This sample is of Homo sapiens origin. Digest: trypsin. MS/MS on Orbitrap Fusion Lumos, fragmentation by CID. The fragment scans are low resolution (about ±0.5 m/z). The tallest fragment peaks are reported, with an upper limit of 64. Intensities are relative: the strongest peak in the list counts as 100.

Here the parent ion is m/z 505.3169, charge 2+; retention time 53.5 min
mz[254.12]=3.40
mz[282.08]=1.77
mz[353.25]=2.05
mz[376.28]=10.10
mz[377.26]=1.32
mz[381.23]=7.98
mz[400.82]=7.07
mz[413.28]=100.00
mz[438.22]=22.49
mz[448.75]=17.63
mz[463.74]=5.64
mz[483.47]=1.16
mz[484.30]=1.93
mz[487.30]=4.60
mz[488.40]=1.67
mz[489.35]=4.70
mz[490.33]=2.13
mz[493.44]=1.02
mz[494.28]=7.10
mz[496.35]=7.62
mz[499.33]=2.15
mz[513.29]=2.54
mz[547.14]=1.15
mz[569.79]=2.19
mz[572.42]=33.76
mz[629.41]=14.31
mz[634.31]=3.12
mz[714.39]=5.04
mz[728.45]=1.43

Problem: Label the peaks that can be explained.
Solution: 254.12 = a3; 353.25 = a4; 376.28 = y1; 377.26 = y1 iso1; 381.23 = b4; 413.28 = y6(2+); 438.22 = b5; 448.75 = y7(2+); 496.35 = parent-H2O(2+); 572.42 = y3; 629.41 = y4; 634.31 = b7

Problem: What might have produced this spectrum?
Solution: [Acetyl]-AAPVGPVK[TMT6plex]
Estimated confidence: 99%

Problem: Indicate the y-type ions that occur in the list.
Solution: y1, y3, y4, y6 and y7.

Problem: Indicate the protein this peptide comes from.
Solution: Probable ATP-dependent RNA helicase DHX35 (DHX35, Q9H5Z1), residues 2 to 9.

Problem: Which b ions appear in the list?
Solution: b4, b5 and b7.

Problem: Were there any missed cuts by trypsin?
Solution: It has none.